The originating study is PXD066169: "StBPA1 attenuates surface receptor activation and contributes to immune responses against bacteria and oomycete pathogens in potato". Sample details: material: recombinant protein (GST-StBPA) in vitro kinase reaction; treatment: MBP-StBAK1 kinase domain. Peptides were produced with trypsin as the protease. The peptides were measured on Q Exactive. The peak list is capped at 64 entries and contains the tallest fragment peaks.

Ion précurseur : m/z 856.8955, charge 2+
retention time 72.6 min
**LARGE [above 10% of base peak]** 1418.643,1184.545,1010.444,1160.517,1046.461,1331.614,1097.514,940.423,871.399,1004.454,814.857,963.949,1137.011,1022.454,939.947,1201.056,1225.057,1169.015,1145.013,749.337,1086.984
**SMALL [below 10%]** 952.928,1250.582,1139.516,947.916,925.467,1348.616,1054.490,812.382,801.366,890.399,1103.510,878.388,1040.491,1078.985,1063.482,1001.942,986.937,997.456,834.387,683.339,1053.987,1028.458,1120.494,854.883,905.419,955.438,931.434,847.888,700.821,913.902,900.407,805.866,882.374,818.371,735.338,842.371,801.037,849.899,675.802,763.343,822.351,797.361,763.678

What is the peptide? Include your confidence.
#1 FFSFSGDIEYLEMK - high, 99%

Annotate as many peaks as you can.
1418.643 y12 | 1184.545 y10 | 1331.614 y11 | 1097.514 y9 | 925.467 y7 | 812.382 y6 | 1040.491 y8 | 683.339 y5 | 847.888 prec-H2O++ | 700.821 y12-H2O++

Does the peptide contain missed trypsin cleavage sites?
Zero.

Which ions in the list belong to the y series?
y5, y6, y7, y8, y9, y10, y11 and y12.

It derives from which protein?
RRM domain-containing protein (KY290_030264, A0ABQ7UN42), residues 23 to 36 (shared; other genes: 1).

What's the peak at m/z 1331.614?
The identity of the m/z 1331.614 peak is y11: the last 11 residues (FSGDIEYLEMK), charge 1+.